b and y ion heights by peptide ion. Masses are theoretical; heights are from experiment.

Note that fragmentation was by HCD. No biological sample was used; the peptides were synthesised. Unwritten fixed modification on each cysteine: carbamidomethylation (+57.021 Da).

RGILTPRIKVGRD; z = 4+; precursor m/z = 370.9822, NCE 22
134.045 (14)[y1] 214.130 (15)[b2] 220.653 (10)[b4^2+]
223.622 (52)[y4^2+] 271.176 (44)[b5^2+] 287.669 (9)[y5^2+]
314.194 (87)[y8^3+] 327.214 (293)[b3] 347.167 (116)[y3]
347.877 (40)[y9^3+] 378.921 (52)[b10^3+] 385.572 (24)[y10^3+]
397.753 (12)[b7^2+] 422.262 (10)[y7^2+] 440.298 (369)[b4]
446.236 (60)[y4] 454.295 (9)[b8^2+] 470.788 (999)[y8^2+]
518.343 (151)[b9^2+] 521.312 (300)[y9^2+] 541.346 (23)[b5]
577.854 (58)[y10^2+] 662.907 (7)[y12^2+]

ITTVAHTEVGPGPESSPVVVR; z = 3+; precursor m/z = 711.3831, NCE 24
175.119 (49)[y1] 215.139 (161)[b2] 274.187 (40)[y2]
285.192 (99)[y5^2+] 316.187 (9)[b3] 328.708 (23)[y6^2+]
372.224 (6)[y7^2+] 373.256 (25)[y3] 415.255 (9)[b4]
427.224 (13)[b8^2+] 472.324 (12)[y4] 476.759 (58)[b9^2+]
485.272 (884)[y9^2+] 505.269 (42)[b10^2+] 513.783 (32)[y10^2+]
553.796 (69)[b11^2+] 562.309 (999)[y11^2+] 569.377 (529)[y5]
582.306 (136)[b12^2+] 590.820 (537)[y12^2+] 623.351 (47)[b6]
630.833 (20)[b13^2+] 640.354 (71)[y13^2+] 656.409 (244)[y6]
695.354 (110)[b14^2+] 704.875 (9)[y14^2+] 724.399 (47)[b7]
738.870 (28)[b15^2+] 743.441 (410)[y7] 755.399 (9)[y15^2+]
782.386 (16)[b16^2+] 823.928 (41)[y16^2+] 853.441 (138)[b8]
859.447 (49)[y17^2+] 872.484 (108)[y8] 880.447 (7)[b18^2+]
908.981 (29)[y18^2+] 952.510 (373)[b9] 959.505 (254)[y19^2+]
969.536 (358)[y9] 979.515 (7)[b20^2+] 1009.531 (541)[b10]
1010.029 (89)[y20^2+] 1026.558 (216)[y10] 1106.584 (11)[b11]
1123.611 (56)[y11] 1163.605 (310)[b12] 1180.632 (43)[y12]
1279.700 (6)[y13] 1389.701 (7)[b14] 1476.733 (7)[b15]
1563.765 (9)[b16]

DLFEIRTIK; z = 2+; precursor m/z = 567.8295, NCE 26
147.113 (254)[y1] 229.118 (421)[b2] 260.197 (37)[y2]
315.719 (8)[y5^2+] 361.245 (53)[y3] 376.187 (150)[b3]
380.240 (12)[y6^2+] 387.711 (8)[b6^2+] 438.235 (43)[b7^2+]
453.774 (999)[y7^2+] 505.229 (124)[b4] 510.316 (533)[y8^2+]
517.346 (174)[y4] 618.313 (11)[b5] 630.430 (357)[y5]
759.472 (524)[y6] 774.414 (44)[b6] 875.462 (186)[b7]
906.541 (782)[y7] 988.546 (379)[b8]

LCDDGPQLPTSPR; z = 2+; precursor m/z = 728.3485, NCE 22
175.119 (7)[y1] 272.172 (115)[y2] 274.122 (180)[b2]
359.204 (60)[y3] 389.149 (55)[b3] 448.253 (11)[y8^2+]
460.251 (20)[y4] 476.764 (4)[y9^2+] 504.176 (100)[b4]
534.278 (1)[y10^2+] 557.304 (999)[y5] 561.197 (53)[b5]
591.791 (9)[y11^2+] 658.250 (4)[b6] 670.388 (104)[y6]
671.806 (84)[y12^2+] 786.309 (75)[b7] 798.447 (10)[y7]
895.500 (91)[y8] 899.393 (281)[b8] 952.521 (99)[y9]
996.445 (5)[b9] 1067.548 (42)[y10] 1097.493 (16)[b10]
1182.575 (145)[y11] 1184.525 (24)[b11] 1342.606 (3)[y12]

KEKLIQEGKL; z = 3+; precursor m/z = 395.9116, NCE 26
132.102 (850)[y1] 250.166 (68)[b4^2+] 258.145 (207)[b2]
260.197 (228)[y2] 287.663 (204)[y5^2+] 306.708 (244)[b5^2+]
317.218 (576)[y3] 344.205 (69)[y6^2+] 386.240 (161)[b3]
435.258 (69)[b7^2+] 446.261 (976)[y4] 463.769 (263)[b8^2+]
464.795 (314)[y8^2+] 499.324 (415)[b4] 527.816 (507)[b9^2+]
529.316 (999)[y9^2+] 574.320 (951)[y5] 612.408 (233)[b5]
687.404 (377)[y6] 740.466 (79)[b6] 800.488 (315)[y7]
869.509 (120)[b7] 926.531 (265)[b8]

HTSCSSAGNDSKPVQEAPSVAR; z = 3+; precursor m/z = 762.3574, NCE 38
175.119 (119)[y1] 239.114 (340)[b2] 246.156 (49)[y2]
265.158 (29)[y5^2+] 326.146 (27)[b3] 345.224 (26)[y3]
429.227 (14)[y8^2+] 432.257 (26)[y4] 486.177 (42)[b4]
509.188 (11)[b10^2+] 527.288 (63)[y10^2+] 529.309 (317)[y5]
573.209 (37)[b5] 591.336 (25)[y11^2+] 600.346 (320)[y6]
660.241 (31)[b6] 729.389 (236)[y7] 731.278 (45)[b7]
788.299 (45)[b8] 857.448 (330)[y8] 902.342 (41)[b9]
956.516 (144)[y9] 1017.369 (100)[b10] 1023.979 (20)[y20^2+]
1053.569 (999)[y10] 1104.401 (62)[b11] 1181.664 (39)[y11]
1232.496 (30)[b12] 1268.696 (43)[y12] 1383.723 (17)[y13]
1497.766 (16)[y14] 1554.787 (13)[y15]

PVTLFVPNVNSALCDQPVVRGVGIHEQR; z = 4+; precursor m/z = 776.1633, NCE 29
175.119 (84)[y1] 197.128 (301)[b2] 298.176 (255)[b3]
303.178 (66)[y2] 370.196 (34)[y6^2+] 411.260 (218)[b4]
526.291 (53)[y9^2+] 558.329 (470)[b5] 569.279 (44)[y4]
575.826 (173)[y10^2+] 583.965 (121)[y15^3+] 621.660 (127)[y16^3+]
645.339 (43)[y17^3+] 657.397 (851)[b6] 673.886 (404)[y12^2+]
712.364 (42)[y19^3+] 737.916 (470)[y13^2+] 739.385 (126)[y6]
745.387 (60)[y20^3+] 795.429 (379)[y14^2+] 815.752 (552)[y22^3+]
848.775 (100)[y23^3+] 868.493 (229)[b8] 875.444 (999)[y15^2+]
931.986 (661)[y16^2+] 967.505 (366)[y17^2+] 1011.021 (416)[y18^2+]
1068.042 (481)[y19^2+] 1117.577 (112)[y20^2+] 1174.598 (58)[y21^2+]
1223.124 (159)[y22^2+]

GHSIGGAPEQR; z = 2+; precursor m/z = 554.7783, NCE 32
175.119 (94)[y1] 195.088 (950)[b2] 282.120 (447)[b3]
303.178 (145)[y2] 529.273 (149)[y4] 580.284 (88)[b7]
657.331 (193)[y6] 714.353 (860)[y7] 827.437 (447)[y8]
914.469 (999)[y9]

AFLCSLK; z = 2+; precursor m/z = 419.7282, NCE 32
147.113 (128)[y1] 219.113 (226)[b2] 260.197 (121)[y2]
310.675 (21)[y5^2+] 332.197 (9)[b3] 347.229 (283)[y3]
384.210 (18)[y6^2+] 507.260 (555)[y4] 620.344 (999)[y5]
767.412 (154)[y6]

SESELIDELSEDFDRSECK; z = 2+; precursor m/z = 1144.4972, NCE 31
217.082 (484)[b2] 307.143 (548)[y2] 433.157 (564)[b4]
546.241 (579)[b5] 659.325 (309)[b6] 679.319 (668)[y5]
815.339 (165)[y13^2+] 871.881 (281)[y14^2+] 903.394 (183)[b8]
928.423 (450)[y15^2+] 941.415 (612)[y7] 1036.460 (611)[y17^2+]
1056.442 (437)[y8] 1185.484 (349)[y9] 1272.516 (999)[y10]
1385.600 (731)[y11] 1514.643 (340)[y12] 1629.670 (934)[y13]
1742.754 (429)[y14]

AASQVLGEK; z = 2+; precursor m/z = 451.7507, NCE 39
143.081 (665)[b2] 147.113 (489)[y1] 230.114 (53)[b3]
333.177 (999)[y3] 358.172 (13)[b4] 446.261 (876)[y4]
545.329 (631)[y5] 673.388 (94)[y6] 760.420 (353)[y7]
831.457 (63)[y8]